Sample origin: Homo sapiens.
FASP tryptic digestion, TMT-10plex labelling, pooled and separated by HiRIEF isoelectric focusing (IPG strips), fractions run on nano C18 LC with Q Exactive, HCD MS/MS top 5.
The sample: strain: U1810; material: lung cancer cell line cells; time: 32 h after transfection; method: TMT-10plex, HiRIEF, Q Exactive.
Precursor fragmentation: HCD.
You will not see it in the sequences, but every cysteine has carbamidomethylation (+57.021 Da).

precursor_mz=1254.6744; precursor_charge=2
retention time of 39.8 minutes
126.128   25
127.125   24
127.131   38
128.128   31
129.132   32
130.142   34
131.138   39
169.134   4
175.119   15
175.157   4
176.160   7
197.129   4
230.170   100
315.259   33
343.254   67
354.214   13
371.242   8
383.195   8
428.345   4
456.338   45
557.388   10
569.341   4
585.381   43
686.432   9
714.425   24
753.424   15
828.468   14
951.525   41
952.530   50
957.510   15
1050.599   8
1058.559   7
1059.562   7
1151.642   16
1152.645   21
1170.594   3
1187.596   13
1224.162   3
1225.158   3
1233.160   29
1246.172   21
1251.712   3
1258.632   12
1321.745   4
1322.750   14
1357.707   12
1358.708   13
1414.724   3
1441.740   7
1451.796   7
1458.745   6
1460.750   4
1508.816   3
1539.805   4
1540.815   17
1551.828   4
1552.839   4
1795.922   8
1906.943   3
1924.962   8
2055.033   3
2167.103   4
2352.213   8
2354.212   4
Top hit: TKLLEENETEAVTVPTPSPTPVR
Chance of being right: 0.90
Chemical formula: C109H182N28O39; Calculated monoisotopic mass: 2507.3119 Da; Precursor error: +8.9 ppm; Backbone bonds with an ion: 10 of 22; From protein: BAR/IMD domain-containing adapter protein 2-like 1 (BAIAP2L1, Q9UHR4); Location: 397-419; Stretches of unproven order: T1-E8, T9-E10, P15-T16, P17-S18, P19-T20, P21-V22
Peak assignments:
175.119 → y1
371.242 → y3
569.341 → y5
753.424 → y7
951.525 → y9
1050.599 → y10
1151.642 → y11
1321.745 → y13
1551.828 → y15
1187.596 → b10
1258.632 → b11
1357.707 → b12
1458.745 → b13
354.214 → y3-NH3
1906.943 → y18-NH3
1539.805 → b14-H2O
1246.172 → prec-NH3^2
1152.645 → y11 13C
1358.708 → b12 13C
1552.839 → y15 13C